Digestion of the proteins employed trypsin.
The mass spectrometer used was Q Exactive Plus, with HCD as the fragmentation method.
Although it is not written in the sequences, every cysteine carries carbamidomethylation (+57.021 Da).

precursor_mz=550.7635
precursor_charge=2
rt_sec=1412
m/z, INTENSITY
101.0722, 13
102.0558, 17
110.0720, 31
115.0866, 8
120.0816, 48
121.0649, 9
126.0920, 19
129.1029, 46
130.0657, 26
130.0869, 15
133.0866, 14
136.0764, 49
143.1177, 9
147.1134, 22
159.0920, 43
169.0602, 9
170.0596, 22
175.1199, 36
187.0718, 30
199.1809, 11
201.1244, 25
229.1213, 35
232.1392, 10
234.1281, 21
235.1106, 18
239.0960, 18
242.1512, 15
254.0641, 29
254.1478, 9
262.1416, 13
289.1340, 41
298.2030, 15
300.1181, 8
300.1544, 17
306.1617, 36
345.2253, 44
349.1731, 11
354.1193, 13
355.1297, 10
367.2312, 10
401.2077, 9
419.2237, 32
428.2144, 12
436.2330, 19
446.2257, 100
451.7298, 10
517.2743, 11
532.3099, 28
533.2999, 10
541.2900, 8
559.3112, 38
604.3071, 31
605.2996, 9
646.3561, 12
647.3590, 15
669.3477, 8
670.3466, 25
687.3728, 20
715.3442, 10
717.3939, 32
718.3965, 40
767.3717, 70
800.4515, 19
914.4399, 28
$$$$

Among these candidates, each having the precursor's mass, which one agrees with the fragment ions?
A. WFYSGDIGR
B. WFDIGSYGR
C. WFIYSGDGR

Answer A: WFYSGDIGR. In terms of matched b and y ions, the counts are 7 for A, 4 for B and 4 for C.

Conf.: 99%
Ions assigned: Imm-F 120.0816, Imm-Y 136.0764, Imm-W 159.0920, y1 175.1199, y2 232.1392, a2 306.1617, y3 345.2253, y5 517.2743, y6 604.3071, y7 767.3717, y8 914.4399